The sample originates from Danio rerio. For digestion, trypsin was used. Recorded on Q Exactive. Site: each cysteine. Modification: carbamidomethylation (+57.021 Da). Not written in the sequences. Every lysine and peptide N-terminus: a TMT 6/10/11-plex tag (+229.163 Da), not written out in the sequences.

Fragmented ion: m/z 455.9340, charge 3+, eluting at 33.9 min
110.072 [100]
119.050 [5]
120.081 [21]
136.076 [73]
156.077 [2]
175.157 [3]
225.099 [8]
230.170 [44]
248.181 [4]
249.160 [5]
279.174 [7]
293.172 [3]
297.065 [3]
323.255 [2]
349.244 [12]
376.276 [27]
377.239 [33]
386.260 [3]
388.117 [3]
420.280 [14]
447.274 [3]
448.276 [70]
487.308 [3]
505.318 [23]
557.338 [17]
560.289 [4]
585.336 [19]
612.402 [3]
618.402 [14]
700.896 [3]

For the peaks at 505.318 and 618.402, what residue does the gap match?
A gap of 113.084 fits leucine or isoleucine (L/I), residue mass 113.084.

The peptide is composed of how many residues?
Its length is 7 residues.

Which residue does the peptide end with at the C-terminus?
K (lysine).

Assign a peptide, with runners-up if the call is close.
FAHYLEK - firm, 99%

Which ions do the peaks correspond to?
110.072 is H immonium, 136.076 is Y immonium, 448.276 is b2, 230.170 is tag ion, 377.239 is b1, 376.276 is y1, 505.318 is y2, 120.081 is F immonium, 585.336 is b3, 557.338 is a3, 420.280 is a2, 618.402 is y3, 349.244 is a1, 293.172 is b3(2+), 487.308 is y2-H2O

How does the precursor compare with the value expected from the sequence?
Calculated m/z 455.9359 implies an error of -4.1 ppm.

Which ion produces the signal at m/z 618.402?
The ion observed at m/z 618.402 is y3. It represents the last 3 residues (LEK), charge 1+.

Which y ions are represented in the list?
y1, y2 and y3.

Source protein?
Glycogen phosphorylase, liver form isoform X2 (pygl, A0AC58H0W7), residues 555 to 561.